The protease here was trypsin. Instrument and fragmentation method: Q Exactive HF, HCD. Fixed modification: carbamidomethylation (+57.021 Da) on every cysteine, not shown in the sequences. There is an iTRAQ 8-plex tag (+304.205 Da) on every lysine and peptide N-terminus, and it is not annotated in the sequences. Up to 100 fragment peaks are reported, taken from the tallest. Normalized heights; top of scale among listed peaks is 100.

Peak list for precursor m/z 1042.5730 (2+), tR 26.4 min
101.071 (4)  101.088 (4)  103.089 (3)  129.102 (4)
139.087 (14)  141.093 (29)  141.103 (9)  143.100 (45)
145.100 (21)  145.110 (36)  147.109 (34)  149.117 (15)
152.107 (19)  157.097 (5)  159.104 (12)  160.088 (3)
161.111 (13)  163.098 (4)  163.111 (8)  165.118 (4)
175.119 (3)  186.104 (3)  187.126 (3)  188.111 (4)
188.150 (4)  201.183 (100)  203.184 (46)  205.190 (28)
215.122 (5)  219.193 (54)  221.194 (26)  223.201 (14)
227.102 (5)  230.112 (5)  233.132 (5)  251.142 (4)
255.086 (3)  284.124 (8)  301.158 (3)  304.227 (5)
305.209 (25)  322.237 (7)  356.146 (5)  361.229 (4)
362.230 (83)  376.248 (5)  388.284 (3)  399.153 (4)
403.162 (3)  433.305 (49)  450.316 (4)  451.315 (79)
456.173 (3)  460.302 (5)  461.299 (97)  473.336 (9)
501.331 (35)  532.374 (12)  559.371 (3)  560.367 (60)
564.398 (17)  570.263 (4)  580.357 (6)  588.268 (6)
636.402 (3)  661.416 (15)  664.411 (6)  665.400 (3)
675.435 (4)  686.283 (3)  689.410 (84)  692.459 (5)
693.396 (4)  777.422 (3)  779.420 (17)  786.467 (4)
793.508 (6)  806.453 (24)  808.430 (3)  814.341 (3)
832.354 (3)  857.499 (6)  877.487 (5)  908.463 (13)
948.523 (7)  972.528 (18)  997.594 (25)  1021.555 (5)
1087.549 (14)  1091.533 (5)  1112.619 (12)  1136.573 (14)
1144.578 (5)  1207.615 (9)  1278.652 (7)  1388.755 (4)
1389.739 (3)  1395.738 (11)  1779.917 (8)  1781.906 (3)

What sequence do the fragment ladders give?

With m/z 1042.5730 and charge 2+, the precursor has a neutral mass of 2083.131 Da.

y ions read from the C-terminal end; the starting point is water plus a proton (19.018):
y1 451.315: +432.297 = K(+304.21)
y2 564.398: +113.083 = L/I
y3 692.459: +128.061 = Q
y4 793.508: +101.049 = T
y6 997.594: +204.086 = a gap that could be F + G
y7 1112.619: +115.025 = D
y? 1395.738: +283.119 = a gap that could be P + W
How far from the last y ion to MH+? 688.40 = unidentified residues

b ladder, read from the N-terminal end, beginning with a proton (1.007):
b1 362.230: +361.223 = G with the terminal +304.21
b2 461.299: +99.069 = V
b3 560.367: +99.068 = V
b4 689.410: +129.043 = E
b5 786.467: +97.057 = P
b6 857.499: +71.032 = A
b7 972.528: +115.029 = D
b8 1087.549: +115.021 = D
b9 1144.578: +57.029 = G

Given the precursor mass, the b ion at 1144.578 and the y ion at 793.508 break bonds that are 147.06 apart: F

So the match is GVVEPADDGFTQIK, and its mass works out to 2083.141 Da. The masses do not tell L from I, so that choice is not read from the ladders.

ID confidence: confident
Explained peaks:
- b2+, 461.30
- b4+, 689.41
- b1+, 362.23
- y1+, 451.32
- b3+, 560.37
- a2+, 433.31
- intact tag, 305.21
- y6+, 997.59
- b7+, 972.53
- y2+, 564.40
- a4+, 661.42
- b8+, 1087.55
- y7+, 1112.62
- a3+, 532.37
- y10+, 1395.74
- int. PAD, 284.12
- y4+, 793.51
- b6+, 857.50
- y3+, 692.46
- b9+, 1144.58
- b5+, 786.47
- immonium Q, 101.07
- y3-NH3+, 675.44
- int. PADDG, 456.17